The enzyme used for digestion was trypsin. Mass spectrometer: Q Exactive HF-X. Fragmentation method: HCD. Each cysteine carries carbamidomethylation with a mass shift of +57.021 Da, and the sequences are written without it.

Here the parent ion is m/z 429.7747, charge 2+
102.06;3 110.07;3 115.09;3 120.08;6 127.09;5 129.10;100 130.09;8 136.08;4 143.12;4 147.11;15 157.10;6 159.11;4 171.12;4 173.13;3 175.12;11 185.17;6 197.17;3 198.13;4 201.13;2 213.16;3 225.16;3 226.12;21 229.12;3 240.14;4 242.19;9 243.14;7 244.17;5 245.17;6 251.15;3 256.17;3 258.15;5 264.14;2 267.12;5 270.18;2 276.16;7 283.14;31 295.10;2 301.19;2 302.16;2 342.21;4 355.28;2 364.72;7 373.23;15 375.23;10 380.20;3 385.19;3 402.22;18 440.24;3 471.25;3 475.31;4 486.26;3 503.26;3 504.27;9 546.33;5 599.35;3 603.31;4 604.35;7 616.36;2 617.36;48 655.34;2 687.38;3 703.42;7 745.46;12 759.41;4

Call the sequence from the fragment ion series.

Precursor m/z = 429.7747, charge = 2+, neutral mass = 857.535 Da.

From the C-terminus, the y series, with water plus one proton (19.018) as its origin:
y1 147.11: +128.09 = K
y2 276.16: +129.05 = E
y3 375.23: +99.07 = V
y4 504.27: +129.04 = E
y5 617.36: +113.09 = L/I
y6 745.46: +128.10 = K
MH+ minus the last y ion: 113.08 = L/I

The b-ion series, read from the N-terminus, with a start of 1.007 (one proton):
b2 242.19: +241.18 = a mass that would fit K + L/I
b3 355.28: +113.09 = L/I

Answer: the peptide is LKIEVEK, with calculated mass 857.522 Da. Telling L from I takes more than these masses.

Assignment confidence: 99%
Peaks accounted for: 147.11 is y1; 276.16 is y2; 375.23 is y3; 504.27 is y4; 617.36 is y5; 745.46 is y6; 373.23 is y6(2+); 242.19 is b2; 355.28 is b3; 129.10 is y1-H2O; 130.09 is y1-NH3; 258.15 is y2-H2O; 486.26 is y4-H2O; 599.35 is y5-H2O; 364.72 is y6-NH3(2+); 225.16 is b2-NH3; 342.21 is int. IEV; 471.25 is int. IEVE; 102.06 is immonium E